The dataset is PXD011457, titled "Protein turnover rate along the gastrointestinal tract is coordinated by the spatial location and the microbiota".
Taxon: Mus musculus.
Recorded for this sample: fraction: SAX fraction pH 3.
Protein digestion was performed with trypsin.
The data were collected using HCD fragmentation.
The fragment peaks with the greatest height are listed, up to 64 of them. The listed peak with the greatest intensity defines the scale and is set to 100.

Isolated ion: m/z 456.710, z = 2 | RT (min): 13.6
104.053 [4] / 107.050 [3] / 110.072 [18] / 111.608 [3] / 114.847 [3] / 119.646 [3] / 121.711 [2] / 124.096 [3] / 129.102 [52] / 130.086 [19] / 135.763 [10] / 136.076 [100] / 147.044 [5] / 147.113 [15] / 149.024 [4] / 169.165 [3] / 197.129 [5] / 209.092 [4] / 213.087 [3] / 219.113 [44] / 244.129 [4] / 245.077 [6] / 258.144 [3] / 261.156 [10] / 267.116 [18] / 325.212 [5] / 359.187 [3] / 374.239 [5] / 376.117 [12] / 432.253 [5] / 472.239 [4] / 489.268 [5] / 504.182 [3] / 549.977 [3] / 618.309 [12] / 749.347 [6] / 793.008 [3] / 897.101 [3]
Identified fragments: 104.05 = imm(M), 129.10 = y1-H2O, 130.09 = y1-NH3, 136.08 = imm(Y), 147.11 = y1, 244.13 = y2-NH3, 245.08 = internal ED, 261.16 = y2, 267.12 = a2, 374.24 = y3, 376.12 = internal MED, 472.24 = y4-NH3, 489.27 = y4, 618.31 = y5, 749.35 = y6
First choice: YMEDLNK
ID confidence: 0.99
Modified residues: none
Molecular formula: C39H61N9O14S
Explained intensity: 66%
Protein: Peptide chain release factor 1, mitochondrial (Mtrf1, Q8K126)
Position in protein: 79-85
Taxon: Mus musculus